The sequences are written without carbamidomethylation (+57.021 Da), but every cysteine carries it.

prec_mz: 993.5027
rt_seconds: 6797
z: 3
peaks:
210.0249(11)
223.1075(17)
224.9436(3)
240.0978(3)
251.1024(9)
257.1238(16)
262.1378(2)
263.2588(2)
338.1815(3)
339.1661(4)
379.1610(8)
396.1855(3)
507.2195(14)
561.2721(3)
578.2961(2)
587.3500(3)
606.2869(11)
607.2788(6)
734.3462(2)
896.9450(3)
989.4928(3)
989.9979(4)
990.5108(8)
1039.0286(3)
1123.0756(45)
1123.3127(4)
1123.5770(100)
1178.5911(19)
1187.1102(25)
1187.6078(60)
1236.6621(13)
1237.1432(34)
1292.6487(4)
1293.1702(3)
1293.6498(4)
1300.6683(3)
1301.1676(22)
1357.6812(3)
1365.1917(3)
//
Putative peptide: SYQQVQPAVSVSIEREQFGEEGLIER
Confidence in the match: 0.90
Modifications: none; Chemical formula: C129H204N36O45; Share of listed intensity explained: 71%; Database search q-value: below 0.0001; Protein match: Pyoverdine synthetase D (pvdD, Q9I182); Location: 1173-1198; Neutral mass: 2977.486 Da; Stretches of unproven order: S1-Y2, P7-V9, S10-V11, S12-F18, G19-E21, G22-R26
Assignments:
  1123.5770 y(20) 2+ iso1
  1187.6078 b(11)
  1123.0756 y(20) 2+
  1187.1102 y(21) 2+
  1178.5911 y(21)-NH3 2+
  223.1075 a(2)
  257.1238 internal QQ
  507.2195 b(4)
  606.2869 b(5)
  251.1024 b(2)
  379.1610 b(3)
  989.9979 y(17) 2+ iso1
  587.3500 y(5)
  989.4928 y(17) 2+
  1300.6683 y(23) 2+
  1039.0286 b(18) 2+
  578.2961 a(5)
  734.3462 b(6)

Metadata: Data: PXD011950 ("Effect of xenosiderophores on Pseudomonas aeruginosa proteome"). Sample from Pseudomonas aeruginosa PAO1. The study asks how Pseudomonas aeruginosa changes its proteome when it senses siderophores made by other microbes (xenosiderophores). PAO1 was grown under iron starvation with or without different xenosiderophores, and cell lysates were analysed by shotgun proteomics in biological triplicates. Experimental condition: strain: PAO1; material: cell lysate; medium: iron-starvation medium. Cleavage enzyme: trypsin. Measurements were performed with Q Exactive as the instrument.